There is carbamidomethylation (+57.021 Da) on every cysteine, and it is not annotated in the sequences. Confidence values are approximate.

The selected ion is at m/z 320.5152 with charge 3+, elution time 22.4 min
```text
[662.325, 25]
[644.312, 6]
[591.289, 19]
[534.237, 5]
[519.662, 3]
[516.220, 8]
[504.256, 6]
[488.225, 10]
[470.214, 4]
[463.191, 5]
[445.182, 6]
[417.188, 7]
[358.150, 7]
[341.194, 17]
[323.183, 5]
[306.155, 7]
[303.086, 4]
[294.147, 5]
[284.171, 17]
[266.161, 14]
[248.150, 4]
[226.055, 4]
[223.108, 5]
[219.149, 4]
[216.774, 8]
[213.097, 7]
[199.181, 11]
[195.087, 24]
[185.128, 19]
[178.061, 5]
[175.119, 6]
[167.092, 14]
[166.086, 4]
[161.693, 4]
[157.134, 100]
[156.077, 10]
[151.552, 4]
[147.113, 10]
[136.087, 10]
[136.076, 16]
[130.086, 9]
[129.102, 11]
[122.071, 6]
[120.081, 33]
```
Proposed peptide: AIIASYGHK [secure, 99%]
Modifications: none
Chemical formula: C44H70N12O12
Calculated monoisotopic mass: 958.5236 Da
Precursor mass error: +0.2 ppm
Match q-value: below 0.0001
Precursor neutral mass: 958.524 Da
Order not fixed by the main ion series: A1-I2
Assignments:
129.102,y1-H2O
130.086,y1-NH3
136.076,imm Y
147.113,y1
157.134,a2
167.092,int(GH-CO)
185.128,b2
195.087,int(GH)
266.161,y2-H2O
284.171,y2
323.183,y3-H2O
341.194,y3
358.150,int(YGH)
445.182,int(SYGH)
504.256,y4
591.289,y5
644.312,y6-H2O
662.325,y6

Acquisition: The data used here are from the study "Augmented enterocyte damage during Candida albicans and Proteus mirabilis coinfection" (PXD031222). Species listed for the study: Candida albicans and Proteus mirabilis HI4320. Recorded for this sample: strain: HI4320; medium: KBM cell culture medium; treatment: none (unconditioned medium); time: 5 h. Digestion: trypsin. Instrument used: Q Exactive HF.